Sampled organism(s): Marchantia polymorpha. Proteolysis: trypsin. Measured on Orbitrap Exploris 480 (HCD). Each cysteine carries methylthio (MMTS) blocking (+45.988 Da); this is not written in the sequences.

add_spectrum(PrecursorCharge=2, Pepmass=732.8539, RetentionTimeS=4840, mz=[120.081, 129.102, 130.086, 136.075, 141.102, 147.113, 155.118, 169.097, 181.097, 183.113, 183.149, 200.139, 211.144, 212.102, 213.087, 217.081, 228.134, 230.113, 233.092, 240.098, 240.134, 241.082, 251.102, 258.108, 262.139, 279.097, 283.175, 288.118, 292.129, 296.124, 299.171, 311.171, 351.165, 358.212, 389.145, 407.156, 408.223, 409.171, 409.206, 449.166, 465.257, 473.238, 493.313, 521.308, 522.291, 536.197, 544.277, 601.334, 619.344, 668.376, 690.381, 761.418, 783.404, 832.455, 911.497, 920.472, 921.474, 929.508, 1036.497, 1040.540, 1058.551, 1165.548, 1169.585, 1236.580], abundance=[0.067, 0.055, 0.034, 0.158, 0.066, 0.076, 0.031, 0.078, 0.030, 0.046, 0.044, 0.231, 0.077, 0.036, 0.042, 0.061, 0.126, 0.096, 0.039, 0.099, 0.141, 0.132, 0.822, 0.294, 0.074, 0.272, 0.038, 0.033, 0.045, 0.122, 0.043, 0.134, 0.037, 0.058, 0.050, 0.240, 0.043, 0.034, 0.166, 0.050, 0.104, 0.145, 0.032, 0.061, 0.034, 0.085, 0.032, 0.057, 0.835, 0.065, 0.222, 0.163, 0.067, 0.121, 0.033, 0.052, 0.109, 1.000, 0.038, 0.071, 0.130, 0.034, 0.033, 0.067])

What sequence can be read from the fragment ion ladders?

Precursor m/z = 732.8539, charge = 2+, neutral mass = 1463.693 Da.

In the y series, reading runs from the C-terminus and begins at water plus a proton (19.018):
y1 147.113: +128.095 = K
y2 262.139: +115.026 = D
y3 409.206: +147.067 = F
y4 522.291: +113.085 = L/I
y5 619.344: +97.053 = P
y6 690.381: +71.037 = A
y7 761.418: +71.037 = A
y8 832.455: +71.037 = A
y9 929.508: +97.053 = P
y10 1058.551: +129.043 = E
Remaining mass between the last y ion and MH+: 406.15 = an unassigned stretch

b-ion ladder, read starting at the N-terminus, from a single proton (1.007):
b2 279.097: +278.090 = a gap, perhaps D + Y, or F + M, or M + M(+15.99)
b3 407.156: +128.059 = Q
b4 536.197: +129.041 = E

The steps fix (278.090 Da)QEPAAAPLFDK, where a mass stands for residues that they leave open. Leu and Ile weigh the same, so both are written L.

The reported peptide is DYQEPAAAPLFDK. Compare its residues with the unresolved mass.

DY weighs 278.090, for the gap of 278.090.
Total: 1463.693 Da calculated, 1463.693 Da from the precursor.

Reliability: near certain
Fragment ions:
120.081: imm F
129.102: y1-H2O+
130.086: y1-NH3+
136.075: imm Y
141.102: int PA-CO
147.113: y1+
169.097: int PA
183.149: int PL-CO
211.144: int PL
230.113: int QE-CO
240.098: int QE-H2O
240.134: int PAA
251.102: a2+
258.108: int QE
262.139: y2+
279.097: b2+
292.129: int YQ
311.171: int PAAA
358.212: int PLF
389.145: b3-H2O+
407.156: b3+
408.223: int PAAAP
409.206: y3+
465.257: y9++
473.238: int PLFD
521.308: int PAAAPL
522.291: y4+
536.197: b4+
601.334: y5-H2O+
619.344: y5+
690.381: y6+
761.418: y7+
832.455: y8+
911.497: y9-H2O+
929.508: y9+
1040.540: y10-H2O+
1058.551: y10+
1169.585: y11-NH3+